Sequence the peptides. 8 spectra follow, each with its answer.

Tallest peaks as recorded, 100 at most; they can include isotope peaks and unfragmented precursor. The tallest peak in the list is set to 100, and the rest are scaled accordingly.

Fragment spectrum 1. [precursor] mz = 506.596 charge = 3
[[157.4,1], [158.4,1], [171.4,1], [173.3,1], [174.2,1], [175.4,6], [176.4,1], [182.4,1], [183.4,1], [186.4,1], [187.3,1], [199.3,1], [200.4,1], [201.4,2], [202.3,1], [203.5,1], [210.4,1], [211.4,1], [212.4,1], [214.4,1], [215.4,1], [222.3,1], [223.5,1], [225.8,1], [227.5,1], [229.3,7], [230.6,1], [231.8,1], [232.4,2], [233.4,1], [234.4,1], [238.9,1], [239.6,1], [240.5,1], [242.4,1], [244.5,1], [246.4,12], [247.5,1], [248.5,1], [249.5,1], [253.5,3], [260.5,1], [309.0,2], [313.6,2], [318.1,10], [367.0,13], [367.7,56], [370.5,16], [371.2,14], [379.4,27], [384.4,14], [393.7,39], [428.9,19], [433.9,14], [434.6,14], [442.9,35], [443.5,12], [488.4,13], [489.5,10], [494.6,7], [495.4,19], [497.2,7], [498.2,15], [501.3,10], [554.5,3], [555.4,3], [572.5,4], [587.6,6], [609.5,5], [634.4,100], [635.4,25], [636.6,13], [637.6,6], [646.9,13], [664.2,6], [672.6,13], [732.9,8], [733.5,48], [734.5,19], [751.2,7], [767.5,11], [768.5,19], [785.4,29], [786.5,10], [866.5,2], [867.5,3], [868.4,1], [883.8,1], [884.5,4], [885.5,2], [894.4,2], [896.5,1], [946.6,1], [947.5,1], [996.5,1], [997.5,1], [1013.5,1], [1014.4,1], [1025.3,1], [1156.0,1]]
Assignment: QKDSIGGVVEC(+57.02)VAR (confidence 99%)
Molecular formula: C62H108N20O22S
Order not fixed by the main ion series: Q1-I5, G6-V8
Annotated peaks: 634.4 = y5, 733.5 = y6, 393.7 = b8(2+), 442.9 = b9(2+), 785.4 = b8, 635.4 = y5 isotope, 734.5 = y6 isotope, 433.9 = b9-H2O(2+), 384.4 = b8-H2O(2+), 672.6 = b13(2+), 488.4 = y4-NH3, 246.4 = y2, 767.5 = b8-H2O, 318.1 = y5(2+), 786.5 = b8 isotope, 587.6 = b11(2+), 175.4 = y1, 572.5 = b5, 884.5 = b9, 555.4 = b5-NH3, 253.5 = y4(2+), 554.5 = b5-H2O, 867.5 = b9-NH3, 885.5 = b9 isotope, 868.4 = b9-NH3 isotope

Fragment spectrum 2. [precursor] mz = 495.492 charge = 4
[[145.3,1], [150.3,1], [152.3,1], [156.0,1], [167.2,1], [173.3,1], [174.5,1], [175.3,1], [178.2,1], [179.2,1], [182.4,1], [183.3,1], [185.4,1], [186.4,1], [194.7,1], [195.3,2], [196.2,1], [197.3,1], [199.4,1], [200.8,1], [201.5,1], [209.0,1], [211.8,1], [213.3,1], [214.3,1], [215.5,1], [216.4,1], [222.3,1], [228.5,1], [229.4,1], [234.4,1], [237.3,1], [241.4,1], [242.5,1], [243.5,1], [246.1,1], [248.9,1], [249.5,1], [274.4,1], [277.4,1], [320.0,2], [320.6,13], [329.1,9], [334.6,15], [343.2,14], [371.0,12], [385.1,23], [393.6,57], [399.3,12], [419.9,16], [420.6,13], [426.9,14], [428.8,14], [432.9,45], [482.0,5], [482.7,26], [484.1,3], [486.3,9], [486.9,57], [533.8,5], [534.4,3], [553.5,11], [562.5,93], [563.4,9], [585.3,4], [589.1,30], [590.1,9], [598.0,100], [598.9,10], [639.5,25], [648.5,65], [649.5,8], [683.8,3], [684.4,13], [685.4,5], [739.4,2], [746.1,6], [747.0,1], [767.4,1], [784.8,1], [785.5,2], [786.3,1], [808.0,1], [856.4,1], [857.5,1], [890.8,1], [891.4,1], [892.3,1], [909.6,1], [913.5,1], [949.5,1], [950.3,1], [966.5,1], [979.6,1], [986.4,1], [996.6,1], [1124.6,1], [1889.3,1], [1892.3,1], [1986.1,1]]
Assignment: GHYLNVTAGTC(+57.02)EEMLKR (confidence 90%)
Molecular formula: C83H135N25O27S2
Order not fixed by the main ion series: G1-N5, T10-R17
Annotated peaks: 598.0 = y10(2+), 562.5 = y9(2+), 648.5 = y11(2+), 393.6 = b7(2+), 432.9 = y11(3+), 639.5 = y11-H2O(2+), 419.9 = b8-H2O(2+), 426.9 = y11-H2O(3+) or y11-NH3(3+), 428.8 = b8(2+), 684.4 = b6, 420.6 = b8-NH3(2+), 399.3 = y3-NH3 or y10(3+), 553.5 = y9-H2O(2+), 746.1 = y13-H2O(2+), 685.4 = b6 isotope, 533.8 = y8(2+), 585.3 = b5

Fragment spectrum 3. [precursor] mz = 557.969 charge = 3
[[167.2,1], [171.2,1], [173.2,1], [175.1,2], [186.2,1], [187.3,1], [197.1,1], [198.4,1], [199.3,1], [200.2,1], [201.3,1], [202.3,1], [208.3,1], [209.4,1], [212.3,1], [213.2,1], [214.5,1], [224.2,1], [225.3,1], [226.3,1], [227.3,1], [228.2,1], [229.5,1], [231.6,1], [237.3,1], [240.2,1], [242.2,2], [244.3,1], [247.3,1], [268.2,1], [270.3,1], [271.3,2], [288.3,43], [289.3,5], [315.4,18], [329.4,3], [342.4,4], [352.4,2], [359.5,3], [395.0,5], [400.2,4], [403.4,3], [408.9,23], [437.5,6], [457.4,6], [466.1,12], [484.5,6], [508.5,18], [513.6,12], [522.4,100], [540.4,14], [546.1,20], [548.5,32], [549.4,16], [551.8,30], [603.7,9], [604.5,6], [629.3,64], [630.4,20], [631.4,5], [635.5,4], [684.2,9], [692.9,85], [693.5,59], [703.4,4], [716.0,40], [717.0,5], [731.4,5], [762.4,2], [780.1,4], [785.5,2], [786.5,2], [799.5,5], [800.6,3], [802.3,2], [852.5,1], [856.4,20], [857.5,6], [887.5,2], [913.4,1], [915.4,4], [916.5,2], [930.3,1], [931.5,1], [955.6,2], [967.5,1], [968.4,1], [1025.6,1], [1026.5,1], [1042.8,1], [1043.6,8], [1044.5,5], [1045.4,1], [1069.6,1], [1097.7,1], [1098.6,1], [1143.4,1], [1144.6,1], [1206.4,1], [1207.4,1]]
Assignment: IKSHHNVGGLPEDLR (confidence 99%)
Molecular formula: C72H118N24O22
Order not fixed by the main ion series: S3-H4, H5-N6, P11-E12, L14-R15
Annotated peaks: 522.4 = b10(2+), 692.9 = b13(2+), 629.3 = y5, 288.3 = y2, 716.0 = y13(2+), 408.9 = b7(2+), 856.4 = y8, 630.4 = y5 isotope, 315.4 = y5(2+), 513.6 = b10-H2O(2+), 466.1 = b9(2+), 603.7 = y11(2+), 684.2 = b13-H2O(2+) or b13-NH3(2+), 1043.6 = b10, 437.5 = b8(2+), 857.5 = y8 isotope, 799.5 = y7, 1044.5 = b10 isotope, 635.5 = b12(2+), 780.1 = y14(2+), 403.4 = y3, 800.6 = y7 isotope, 955.6 = y9

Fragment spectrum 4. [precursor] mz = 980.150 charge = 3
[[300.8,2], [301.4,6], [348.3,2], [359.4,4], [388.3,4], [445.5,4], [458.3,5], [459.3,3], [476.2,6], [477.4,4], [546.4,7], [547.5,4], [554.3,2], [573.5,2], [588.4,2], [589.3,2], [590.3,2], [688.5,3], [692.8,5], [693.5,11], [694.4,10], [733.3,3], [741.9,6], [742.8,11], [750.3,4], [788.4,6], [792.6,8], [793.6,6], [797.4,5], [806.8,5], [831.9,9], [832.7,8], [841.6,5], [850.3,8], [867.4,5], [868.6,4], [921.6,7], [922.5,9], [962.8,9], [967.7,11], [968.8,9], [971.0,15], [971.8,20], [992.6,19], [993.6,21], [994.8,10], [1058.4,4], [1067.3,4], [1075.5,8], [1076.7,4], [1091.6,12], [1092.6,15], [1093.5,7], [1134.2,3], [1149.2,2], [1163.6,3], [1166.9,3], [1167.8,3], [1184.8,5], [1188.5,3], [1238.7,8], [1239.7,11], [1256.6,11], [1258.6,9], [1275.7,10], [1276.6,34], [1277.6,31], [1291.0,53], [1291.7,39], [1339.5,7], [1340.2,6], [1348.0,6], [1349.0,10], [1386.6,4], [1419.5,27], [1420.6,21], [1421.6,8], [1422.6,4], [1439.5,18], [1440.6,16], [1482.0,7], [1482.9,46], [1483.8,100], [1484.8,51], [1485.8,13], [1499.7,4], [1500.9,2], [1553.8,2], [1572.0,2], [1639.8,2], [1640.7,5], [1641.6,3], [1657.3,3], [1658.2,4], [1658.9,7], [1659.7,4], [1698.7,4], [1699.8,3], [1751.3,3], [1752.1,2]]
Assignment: LGPFDYLAQGTLYPDVIESADTNVDPK (confidence 90%)
Molecular formula: C133H200N30O45
Order not fixed by the main ion series: L1-Q9, G10-T11, P14-V16, E18-N23, D25-K27
Annotated peaks: 1291.0 = b24(2+), 1276.6 = b12, 1277.6 = b12 isotope, 1439.5 = b13, 1440.6 = b13 isotope, 967.7 = y18(2+), 1258.6 = b12-H2O, 831.9 = y15(2+), 1075.5 = y10, 458.3 = y4, 1499.7 = y14, 1076.7 = y10 isotope, 750.3 = y14(2+), 359.4 = y3, 1188.5 = y11, 1163.6 = b11, 1500.9 = y14 isotope

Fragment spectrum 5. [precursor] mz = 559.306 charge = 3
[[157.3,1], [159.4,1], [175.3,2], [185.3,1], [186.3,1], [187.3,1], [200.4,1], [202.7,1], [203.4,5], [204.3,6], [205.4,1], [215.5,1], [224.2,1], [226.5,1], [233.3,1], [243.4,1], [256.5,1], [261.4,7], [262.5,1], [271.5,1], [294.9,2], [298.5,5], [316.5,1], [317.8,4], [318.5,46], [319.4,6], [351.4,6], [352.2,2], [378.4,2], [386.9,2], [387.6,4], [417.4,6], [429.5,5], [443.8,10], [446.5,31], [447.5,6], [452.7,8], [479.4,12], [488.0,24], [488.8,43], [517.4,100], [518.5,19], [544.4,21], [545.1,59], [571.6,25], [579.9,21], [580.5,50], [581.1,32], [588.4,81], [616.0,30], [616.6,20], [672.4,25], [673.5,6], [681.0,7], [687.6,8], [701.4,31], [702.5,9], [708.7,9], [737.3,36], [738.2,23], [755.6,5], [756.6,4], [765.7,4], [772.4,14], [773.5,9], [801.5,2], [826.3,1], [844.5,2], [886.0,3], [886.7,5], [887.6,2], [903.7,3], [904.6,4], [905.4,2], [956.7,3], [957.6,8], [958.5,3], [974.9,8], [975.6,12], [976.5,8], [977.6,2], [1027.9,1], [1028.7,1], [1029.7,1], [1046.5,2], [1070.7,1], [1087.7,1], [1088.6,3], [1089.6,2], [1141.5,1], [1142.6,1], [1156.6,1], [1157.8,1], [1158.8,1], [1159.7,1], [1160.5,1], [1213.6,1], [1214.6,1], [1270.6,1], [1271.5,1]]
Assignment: TTLTAAITMALAAQGGGK (confidence 99%)
Molecular formula: C71H126N20O24S
Order not fixed by the main ion series: A5-I7
Annotated peaks: 517.4 = y6, 588.4 = y7, 545.1 = b11(2+), 580.5 = b12(2+), 318.5 = y4, 737.3 = y16(2+) or b16(2+), 701.4 = y8, 446.5 = y5, 616.0 = b13(2+), 571.6 = b12-H2O(2+), 672.4 = b7, 518.5 = y6 isotope, 772.4 = y9, 479.4 = b10-H2O(2+), 975.6 = b10, 443.8 = b9-H2O(2+) or y10-NH3(2+), 702.5 = y8 isotope, 708.7 = b15(2+), 976.5 = b10 isotope, 452.7 = y10(2+) or b9(2+), 957.6 = b10-H2O, 681.0 = y15(2+), 673.5 = b7 isotope, 351.4 = y8(2+), 447.5 = y5 isotope, 204.3 = y2, 417.4 = b4, 203.4 = b2, 904.6 = b9, 765.7 = b17(2+), 1088.6 = b11, 958.5 = b10-H2O isotope, 903.7 = y10, 386.9 = y9(2+), 1089.6 = b11 isotope, 905.4 = b9 isotope

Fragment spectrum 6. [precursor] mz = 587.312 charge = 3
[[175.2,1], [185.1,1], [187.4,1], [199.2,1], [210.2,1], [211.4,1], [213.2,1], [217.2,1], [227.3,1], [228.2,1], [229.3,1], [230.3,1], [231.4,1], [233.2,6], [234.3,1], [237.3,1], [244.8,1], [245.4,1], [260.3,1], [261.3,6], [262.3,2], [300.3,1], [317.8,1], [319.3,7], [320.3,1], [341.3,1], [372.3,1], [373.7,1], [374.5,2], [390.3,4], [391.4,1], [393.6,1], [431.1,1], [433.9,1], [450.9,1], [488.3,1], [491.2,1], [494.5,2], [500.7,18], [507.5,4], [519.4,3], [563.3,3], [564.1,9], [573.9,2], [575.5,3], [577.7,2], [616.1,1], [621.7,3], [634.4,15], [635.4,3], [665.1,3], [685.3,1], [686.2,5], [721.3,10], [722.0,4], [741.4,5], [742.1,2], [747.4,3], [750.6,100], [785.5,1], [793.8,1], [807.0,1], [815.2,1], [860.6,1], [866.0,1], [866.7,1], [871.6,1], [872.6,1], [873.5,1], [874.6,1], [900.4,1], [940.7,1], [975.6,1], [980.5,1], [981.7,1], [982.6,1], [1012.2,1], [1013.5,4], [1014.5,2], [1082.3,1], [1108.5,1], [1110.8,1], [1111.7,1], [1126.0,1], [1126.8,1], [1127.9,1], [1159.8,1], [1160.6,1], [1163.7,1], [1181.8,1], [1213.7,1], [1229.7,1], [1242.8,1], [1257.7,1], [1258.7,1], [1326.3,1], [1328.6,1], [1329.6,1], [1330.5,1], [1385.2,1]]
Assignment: FLPDKAIDLVDESAAR (confidence 90%)
Molecular formula: C78H126N20O26
Order not fixed by the main ion series: F1-L2, P3-L9, V10-R16
Annotated peaks: 750.6 = y14(2+), 500.7 = y14(3+), 261.3 = b2, 233.2 = a2, 741.4 = y14-H2O(2+), 507.5 = b9(2+), 1013.5 = b9, 747.4 = y7, 1014.5 = b9 isotope

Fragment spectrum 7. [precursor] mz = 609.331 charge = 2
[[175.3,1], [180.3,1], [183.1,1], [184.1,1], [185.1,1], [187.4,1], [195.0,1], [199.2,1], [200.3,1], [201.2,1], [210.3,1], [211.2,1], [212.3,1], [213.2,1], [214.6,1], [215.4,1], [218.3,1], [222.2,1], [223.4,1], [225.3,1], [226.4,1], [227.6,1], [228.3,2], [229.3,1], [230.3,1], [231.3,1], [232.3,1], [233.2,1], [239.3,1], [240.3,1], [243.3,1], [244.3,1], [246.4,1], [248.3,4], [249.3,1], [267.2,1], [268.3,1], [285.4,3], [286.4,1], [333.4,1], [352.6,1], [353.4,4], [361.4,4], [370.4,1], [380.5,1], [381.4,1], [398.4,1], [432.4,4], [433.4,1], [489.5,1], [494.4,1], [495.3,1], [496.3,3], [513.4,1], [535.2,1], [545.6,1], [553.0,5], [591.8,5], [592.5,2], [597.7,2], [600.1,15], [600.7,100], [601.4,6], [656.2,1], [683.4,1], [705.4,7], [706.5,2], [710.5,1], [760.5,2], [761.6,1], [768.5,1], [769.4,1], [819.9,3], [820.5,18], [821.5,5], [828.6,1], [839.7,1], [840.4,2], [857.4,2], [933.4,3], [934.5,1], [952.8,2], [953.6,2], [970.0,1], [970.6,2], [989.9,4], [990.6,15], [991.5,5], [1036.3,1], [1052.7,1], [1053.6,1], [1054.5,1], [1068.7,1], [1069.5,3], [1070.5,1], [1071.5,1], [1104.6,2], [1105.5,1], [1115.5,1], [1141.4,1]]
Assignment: INGLDC(+57.02)LAITK (confidence 99%)
Molecular formula: C52H92N14O17S
Order not fixed by the main ion series: C6-L7, T10-K11
Annotated peaks: 600.7 = prec-H2O(2+), 820.5 = y7, 990.6 = y9, 705.4 = y6, 991.5 = y9 isotope, 821.5 = y7 isotope, 553.0 = y10(2+), 353.4 = y6(2+), 361.4 = y3, 248.3 = y2, 432.4 = y4, 933.4 = y8, 285.4 = b3, 840.4 = b8-NH3, 228.3 = b2, 953.6 = b9-NH3, 970.6 = b9, 706.5 = y6 isotope, 934.5 = y8 isotope, 433.4 = y4 isotope

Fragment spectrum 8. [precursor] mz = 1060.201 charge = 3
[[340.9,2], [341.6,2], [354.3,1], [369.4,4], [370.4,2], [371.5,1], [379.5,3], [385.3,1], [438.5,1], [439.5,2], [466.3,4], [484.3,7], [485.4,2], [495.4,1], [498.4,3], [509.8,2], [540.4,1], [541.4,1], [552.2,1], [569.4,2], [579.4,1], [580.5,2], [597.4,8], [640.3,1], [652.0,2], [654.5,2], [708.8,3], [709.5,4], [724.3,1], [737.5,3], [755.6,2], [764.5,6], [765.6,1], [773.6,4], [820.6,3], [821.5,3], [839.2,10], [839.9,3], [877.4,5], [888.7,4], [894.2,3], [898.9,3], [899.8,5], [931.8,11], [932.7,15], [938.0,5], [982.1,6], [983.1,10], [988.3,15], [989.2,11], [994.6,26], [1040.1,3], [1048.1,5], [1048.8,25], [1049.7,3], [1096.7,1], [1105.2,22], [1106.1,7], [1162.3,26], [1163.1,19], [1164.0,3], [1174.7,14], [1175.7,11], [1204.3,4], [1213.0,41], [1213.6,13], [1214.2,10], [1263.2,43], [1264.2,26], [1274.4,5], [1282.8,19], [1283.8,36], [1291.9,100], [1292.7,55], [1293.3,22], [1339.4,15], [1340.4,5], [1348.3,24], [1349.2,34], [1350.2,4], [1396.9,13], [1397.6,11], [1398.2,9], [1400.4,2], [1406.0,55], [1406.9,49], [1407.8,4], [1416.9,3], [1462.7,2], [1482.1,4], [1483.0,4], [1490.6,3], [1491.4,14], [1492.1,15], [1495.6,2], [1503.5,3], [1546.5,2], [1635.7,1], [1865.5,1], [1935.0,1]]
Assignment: VVGIDLGTTNSC(+57.02)VSVMEGGKPTVIANAEGFR (confidence 95%) / VVGIDLGTTNSC(+57.02)VAVM(+15.99)EGGKPTVIANAEGFR (confidence 5%)
Molecular formula: C135H224N38O46S2
Order not fixed by the main ion series: G3-I4, S11-S14, G18-K20, P21-V23, I24-R31
Annotated peaks for the first candidate: 1291.9 = y25(2+), 1406.0 = y27(2+), 1263.2 = y24(2+), 1213.0 = y23(2+), 1162.3 = y22(2+), 1348.3 = y26(2+), 1105.2 = y21(2+), 1282.8 = y25-H2O(2+), 1339.4 = y26-H2O(2+), 988.3 = y29-H2O(3+), 1174.7 = y11, 1396.9 = y27-H2O(2+), 931.8 = y18(2+) or y27-H2O(3+), 1175.7 = y11 isotope, 839.2 = y16(2+), 597.4 = b6, 484.3 = b5, 877.4 = y8, 369.4 = b4, 466.3 = b5-H2O, 773.6 = y15(2+), 888.7 = y17(2+), 1490.6 = y29(2+), 1416.9 = y14, 654.5 = b7, 485.4 = b5 isotope

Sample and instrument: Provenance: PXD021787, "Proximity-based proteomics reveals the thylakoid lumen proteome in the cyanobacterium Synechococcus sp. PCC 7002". Species listed for the study: Synechococcus sp. and Picosynechococcus sp. PCC 7002. Enzyme: trypsin. Mass spectrometer: Q Exactive HF-X. Expect fragment mass errors of up to 0.5 m/z.